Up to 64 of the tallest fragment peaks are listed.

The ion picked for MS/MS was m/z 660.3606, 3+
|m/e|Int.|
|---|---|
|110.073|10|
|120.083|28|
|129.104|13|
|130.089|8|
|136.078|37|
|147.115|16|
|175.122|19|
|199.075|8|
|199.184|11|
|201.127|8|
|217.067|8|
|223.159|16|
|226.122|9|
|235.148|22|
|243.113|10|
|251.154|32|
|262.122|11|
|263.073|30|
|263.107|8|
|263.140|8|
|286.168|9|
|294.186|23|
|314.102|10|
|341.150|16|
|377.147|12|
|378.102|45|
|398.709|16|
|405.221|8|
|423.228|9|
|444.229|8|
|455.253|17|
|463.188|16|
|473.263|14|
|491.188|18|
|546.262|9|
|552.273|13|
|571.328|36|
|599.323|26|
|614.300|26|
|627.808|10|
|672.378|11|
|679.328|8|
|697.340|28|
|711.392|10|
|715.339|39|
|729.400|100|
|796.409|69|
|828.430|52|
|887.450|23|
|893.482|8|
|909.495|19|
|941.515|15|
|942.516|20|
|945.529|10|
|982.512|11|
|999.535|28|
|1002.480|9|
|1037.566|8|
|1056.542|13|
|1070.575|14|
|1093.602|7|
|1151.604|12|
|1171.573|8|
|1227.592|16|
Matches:
1. HLPDSFVIAGNVGTPEAVR (prob. 99%)
Mods: none
Elemental formula: C88H139N25O27
Precursor mass error: +16.5 ppm
Explained intensity: 45%
Protein match: GMP reductase (guaC, A0A1D2KGK5)
Residues the ladder does not order: H1-L2, P3-F6, P15-V18
Annotated peaks: imm H at 110.073, imm F at 120.083, y1 at 175.122, a2 at 223.159, internal AGN at 243.113, b2 at 251.154, y5^2+ at 286.168, b7^2+ at 398.709, b8^2+ at 455.253, internal PDSFV at 546.262, y5 at 571.328, y6 at 672.378, b6-H2O at 679.328, b6 at 697.340, y7-H2O at 711.392, y7 at 729.400, b7 at 796.409, b8 at 909.495, y9 at 942.516, y10-NH3 at 982.512, y10 at 999.535, b10 at 1037.566, y11 at 1070.575, b11 at 1151.604

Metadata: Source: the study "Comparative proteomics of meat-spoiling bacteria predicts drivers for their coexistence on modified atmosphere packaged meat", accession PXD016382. Recorded for this sample: material: bacterial cells; medium: meat simulation medium; time: exponential growth phase. Digested with trypsin. Fragmentation by HCD; spectra measured on Q Exactive HF-X.